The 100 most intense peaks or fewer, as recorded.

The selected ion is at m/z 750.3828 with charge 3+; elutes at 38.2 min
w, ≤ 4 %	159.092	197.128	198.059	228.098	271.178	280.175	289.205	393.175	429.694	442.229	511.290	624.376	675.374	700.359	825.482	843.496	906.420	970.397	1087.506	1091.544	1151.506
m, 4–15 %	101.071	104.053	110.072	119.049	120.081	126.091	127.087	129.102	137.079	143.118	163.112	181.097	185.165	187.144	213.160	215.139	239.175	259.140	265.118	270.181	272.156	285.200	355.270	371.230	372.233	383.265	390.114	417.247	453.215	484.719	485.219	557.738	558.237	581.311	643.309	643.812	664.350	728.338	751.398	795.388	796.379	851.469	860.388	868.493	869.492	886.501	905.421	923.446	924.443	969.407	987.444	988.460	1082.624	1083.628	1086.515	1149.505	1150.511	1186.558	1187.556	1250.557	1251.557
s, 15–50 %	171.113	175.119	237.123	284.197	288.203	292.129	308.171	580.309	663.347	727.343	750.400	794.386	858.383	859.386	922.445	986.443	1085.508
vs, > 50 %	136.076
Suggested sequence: IGLVSK(carb)SGTLTYQMM(ox)YELR (90%)
Calculated monoisotopic mass: 2248.1232 Da | Mass error: +1.5 ppm | Cleavages seen: 13 of 18 | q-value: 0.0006 | Protein: Succinate--CoA ligase [ADP-forming] subunit alpha (sucD, Q9KY55) | Protein's organism: Streptomyces coelicolor | Measured neutral mass: 2248.127 Da | Order taken from the database: I1-G2, S5-T9
Labelled peaks: imm. Q at 101.071; imm. M at 104.053; imm. Y at 136.076; imm. Y 13C at 137.079; a2 at 143.118; b2 at 171.113; y1 at 175.119; internal LV-CO at 185.165; internal TL-CO at 187.144; internal TL-H2O at 197.128; internal LV at 213.160; internal TL at 215.139; internal TY-CO at 237.123; internal SK(carb) at 259.140; internal TY at 265.118; internal GLV at 270.181; y2-NH3 at 271.178; b3 at 284.197; b3 13C at 285.200; y2 at 288.203; y2 13C at 289.205; internal YQ at 292.129; a4 at 355.270; b4 at 383.265; internal TYQ at 393.175; y3 at 417.247; y6++ at 429.694; y7-H2O++ at 484.719; y7-H2O++ 13C at 485.219; y4 at 580.309; y4 13C at 581.311; b6-NH3 at 624.376; y5-CH4SO at 663.347; y5-CH4SO 13C at 664.350; y5 at 727.343; y6-CH4SO at 794.386; y6-CH4SO 13C at 795.388; y6 at 858.383; y6 13C at 859.386; y6 13C2 at 860.388; b9-H2O at 868.493; b9-H2O 13C at 869.492; b9 at 886.501; y7-CH4SO at 922.445; y7-CH4SO 13C at 923.446; y7-CH4SO 13C2 at 924.443; y7-NH3 at 969.407; y7 at 986.443; y7 13C at 987.444; b11-H2O at 1082.624; b11-H2O 13C at 1083.628; y8-CH4SO at 1085.508; y8-CH4SO 13C at 1086.515; y8 at 1149.505; y8 13C at 1150.511; y8 13C2 at 1151.506; y9-CH4SO at 1186.558; y9-CH4SO 13C at 1187.556; y9 at 1250.557; y9 13C at 1251.557

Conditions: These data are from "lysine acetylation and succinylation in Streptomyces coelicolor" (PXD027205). organism=Streptomyces coelicolor. Protease used: trypsin. Fragmentation: HCD; instrument: Q Exactive HF-X.